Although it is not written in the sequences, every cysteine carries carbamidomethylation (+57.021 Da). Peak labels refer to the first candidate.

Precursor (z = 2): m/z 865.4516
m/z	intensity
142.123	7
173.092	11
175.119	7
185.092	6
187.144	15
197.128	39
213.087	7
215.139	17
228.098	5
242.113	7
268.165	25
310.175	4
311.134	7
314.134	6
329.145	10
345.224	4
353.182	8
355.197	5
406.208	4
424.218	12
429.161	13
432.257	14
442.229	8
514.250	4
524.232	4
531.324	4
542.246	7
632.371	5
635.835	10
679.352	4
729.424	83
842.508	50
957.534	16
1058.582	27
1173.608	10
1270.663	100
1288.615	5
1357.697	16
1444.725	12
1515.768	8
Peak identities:
175.119,y1
345.224,y3
432.257,y4
531.324,y5
632.371,y6
729.424,y7
842.508,y8
957.534,y9
1058.582,y10
1173.608,y11
1270.663,y12
635.835,y12++
1357.697,y13
679.352,y13++
1444.725,y14
1515.768,y15
215.139,b2
197.128,b2-H2O
268.165,b3-H2O
355.197,b4-H2O
442.229,b5-H2O
187.144,a2
173.092,internal-TA
185.092,internal-SP
213.087,internal-PD
314.134,internal-PDT
429.161,internal-PDTD
542.246,internal-PDTDL
ID: ITASSPDTDLPTVSGLR (almost certain)
Mods: none
Formula: C73H124N20O28
Precursor error: -0.4 ppm
Bonds covered: 14 of 16
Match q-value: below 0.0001
From protein: Pyrroline-5-carboxylate reductase (pycr1b, A0A8C4GR59)
Protein positions: 44-60
Order not shown by the fragments: I1-T2, G15-L16

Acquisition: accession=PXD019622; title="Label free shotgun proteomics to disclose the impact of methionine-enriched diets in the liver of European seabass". organism=Dicentrarchus labrax. Sample details: material: liver; time: 85 days of feeding. The sample was digested using trypsin. The instrument in this experiment was Q Exactive.